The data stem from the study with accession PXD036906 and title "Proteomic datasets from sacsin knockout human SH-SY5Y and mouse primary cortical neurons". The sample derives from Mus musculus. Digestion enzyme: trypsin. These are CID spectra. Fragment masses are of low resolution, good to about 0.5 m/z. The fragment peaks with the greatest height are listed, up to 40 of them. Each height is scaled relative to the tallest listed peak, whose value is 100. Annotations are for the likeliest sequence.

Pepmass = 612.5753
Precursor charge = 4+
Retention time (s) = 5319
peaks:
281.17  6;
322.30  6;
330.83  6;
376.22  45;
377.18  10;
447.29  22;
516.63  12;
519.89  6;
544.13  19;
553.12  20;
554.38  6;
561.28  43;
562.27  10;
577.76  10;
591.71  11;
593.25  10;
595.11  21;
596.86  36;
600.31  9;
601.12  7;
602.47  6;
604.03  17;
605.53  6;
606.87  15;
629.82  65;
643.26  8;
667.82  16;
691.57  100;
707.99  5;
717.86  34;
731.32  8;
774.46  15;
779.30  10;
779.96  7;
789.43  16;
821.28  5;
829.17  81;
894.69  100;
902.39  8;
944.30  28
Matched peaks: 376.22 y1 +K(+229.16) | 447.29 y2 +A | 561.28 y3 +N | 281.17 y3²⁺ | 330.83 y4²⁺ +V | 779.30 b11²⁺ | 829.17 b12²⁺ +V | 894.69 b13²⁺ +M | 944.30 b14²⁺ +V | 774.46 y5-NH3 | 707.99 y10-H2O²⁺ | 377.18 y1 iso1 | 562.27 y3 iso1
Hits:
1) (+229.16)-DPNAYPQEHLYVMVNAK(+229.16) | 0.90
PTMs: a TMT 6/10/11-plex tag on the N-terminus and a TMT 6/10/11-plex tag on K17; Formula: C105[13C]8H173N25[15N]2O31S; Mass error: +0.0 ppm; Share of listed intensity explained: 44%; Bond coverage: 6 of 16